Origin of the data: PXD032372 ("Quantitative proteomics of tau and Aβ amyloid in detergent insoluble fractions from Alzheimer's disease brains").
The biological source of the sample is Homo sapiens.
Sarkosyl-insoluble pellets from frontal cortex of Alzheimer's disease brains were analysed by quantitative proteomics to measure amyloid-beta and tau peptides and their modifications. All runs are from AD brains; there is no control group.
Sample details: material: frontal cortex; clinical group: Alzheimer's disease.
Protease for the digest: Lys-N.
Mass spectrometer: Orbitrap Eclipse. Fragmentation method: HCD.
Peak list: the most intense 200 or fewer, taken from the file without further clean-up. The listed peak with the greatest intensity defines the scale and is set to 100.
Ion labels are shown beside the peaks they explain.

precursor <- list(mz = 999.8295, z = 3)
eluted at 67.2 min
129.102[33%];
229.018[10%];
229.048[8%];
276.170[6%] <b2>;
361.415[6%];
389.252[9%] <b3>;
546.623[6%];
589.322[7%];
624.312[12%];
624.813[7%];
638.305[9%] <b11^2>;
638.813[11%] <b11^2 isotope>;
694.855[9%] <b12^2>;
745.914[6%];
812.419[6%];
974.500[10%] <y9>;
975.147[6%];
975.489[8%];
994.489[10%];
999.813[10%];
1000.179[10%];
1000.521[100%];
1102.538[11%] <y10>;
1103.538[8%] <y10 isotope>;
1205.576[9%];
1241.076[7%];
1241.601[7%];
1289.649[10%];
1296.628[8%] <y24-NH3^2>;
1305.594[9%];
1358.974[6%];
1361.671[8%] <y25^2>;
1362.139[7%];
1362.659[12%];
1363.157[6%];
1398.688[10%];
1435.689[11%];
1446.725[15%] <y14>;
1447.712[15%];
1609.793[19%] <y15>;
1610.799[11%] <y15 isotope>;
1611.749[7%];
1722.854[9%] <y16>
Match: KFIEAGQYNSHLYGTSVQSVREVAEQG
Probability: 90%
Mods: none
Elemental formula: C131H201N37O44
Calculated mass: 2996.4628 Da
Mass error: +1.3 ppm
Bond coverage: 7 of 26
Protein: Disks large homolog 4 (DLG4, P78352)
Taxon: Homo sapiens
Residues whose order the peaks leave open: K1-F2, E4-H11, G14-V17, S19-G27